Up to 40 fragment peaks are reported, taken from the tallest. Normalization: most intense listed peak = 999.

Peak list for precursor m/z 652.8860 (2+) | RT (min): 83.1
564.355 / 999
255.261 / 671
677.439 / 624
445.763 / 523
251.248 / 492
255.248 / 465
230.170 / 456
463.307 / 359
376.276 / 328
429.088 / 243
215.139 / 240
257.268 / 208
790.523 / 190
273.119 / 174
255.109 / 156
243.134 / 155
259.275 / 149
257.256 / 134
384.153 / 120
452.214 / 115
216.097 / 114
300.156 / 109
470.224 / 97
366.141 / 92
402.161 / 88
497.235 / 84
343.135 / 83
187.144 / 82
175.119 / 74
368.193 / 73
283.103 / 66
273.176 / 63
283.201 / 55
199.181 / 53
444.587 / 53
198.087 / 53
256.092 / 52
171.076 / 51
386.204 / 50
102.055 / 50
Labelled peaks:
| m/z | ion |
|---|---|
| 376.276 | y1+ |
| 463.307 | y2+ |
| 564.355 | y3+ |
| 677.439 | y4+ |
| 790.523 | y5+ |
| 243.134 | b2+ |
| 300.156 | b3+ |
| 497.235 | b5-H2O+ |
| 215.139 | a2+ |
| 255.109 | internal GNT-H2O |
| 273.119 | internal GNT |
| 386.204 | internal GNTL |
| 402.161 | internal EGNT |
| 102.055 | E immonium |
| 230.170 | intact tag |
First choice: IEGNTLITSK[+229.1629]
Confidence: 0.99
PTMs: a TMT 6/10/11-plex tag on K10
Precursor mass error: +1.9 ppm
Intensity explained: 49%
Precursor neutral mass: 1303.757 Da

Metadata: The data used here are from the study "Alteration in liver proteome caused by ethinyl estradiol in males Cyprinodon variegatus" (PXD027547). In terms of species, the sample is from Cyprinodon variegatus. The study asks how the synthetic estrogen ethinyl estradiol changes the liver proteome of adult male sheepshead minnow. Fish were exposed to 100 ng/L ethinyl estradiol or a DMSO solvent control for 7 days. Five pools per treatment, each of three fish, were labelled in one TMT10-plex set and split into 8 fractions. Sample conditions: run type: fraction series; material: liver; sex: male; TMT mix: 5 ethinyl estradiol 100 ng/L pools and 5 solvent control (DMSO) pools; time: 7 days exposure. Proteins were cut into peptides with trypsin. Recorded on LTQ Orbitrap Elite.